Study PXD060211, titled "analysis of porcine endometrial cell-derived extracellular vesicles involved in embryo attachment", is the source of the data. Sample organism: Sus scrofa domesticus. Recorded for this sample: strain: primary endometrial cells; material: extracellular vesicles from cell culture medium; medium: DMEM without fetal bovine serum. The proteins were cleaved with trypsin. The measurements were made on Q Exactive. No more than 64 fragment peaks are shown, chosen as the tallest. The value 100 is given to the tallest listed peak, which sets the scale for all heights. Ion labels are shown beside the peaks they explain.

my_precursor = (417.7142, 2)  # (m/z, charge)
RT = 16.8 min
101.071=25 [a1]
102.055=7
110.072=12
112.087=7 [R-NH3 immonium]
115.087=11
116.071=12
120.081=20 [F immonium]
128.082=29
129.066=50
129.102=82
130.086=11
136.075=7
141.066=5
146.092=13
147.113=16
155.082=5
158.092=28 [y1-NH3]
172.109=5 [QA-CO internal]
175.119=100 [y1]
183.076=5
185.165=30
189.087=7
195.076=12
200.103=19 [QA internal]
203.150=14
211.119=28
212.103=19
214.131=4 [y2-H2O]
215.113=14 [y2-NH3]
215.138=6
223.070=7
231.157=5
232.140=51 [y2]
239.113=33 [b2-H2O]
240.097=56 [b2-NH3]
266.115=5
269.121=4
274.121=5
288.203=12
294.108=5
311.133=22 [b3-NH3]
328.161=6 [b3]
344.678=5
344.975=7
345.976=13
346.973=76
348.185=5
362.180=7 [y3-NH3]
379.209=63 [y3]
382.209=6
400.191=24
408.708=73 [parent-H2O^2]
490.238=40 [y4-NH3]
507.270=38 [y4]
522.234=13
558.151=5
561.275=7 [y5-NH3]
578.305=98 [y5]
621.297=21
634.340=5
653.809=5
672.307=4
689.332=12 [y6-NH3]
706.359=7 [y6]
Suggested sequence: QQAQFGR (very strong, 99%)
Formula: C35H55N13O11
Calculated mass: 833.4144 Da
Precursor error: -0.7 ppm
Bonds covered: 6 of 6
Measured neutral mass: 833.414 Da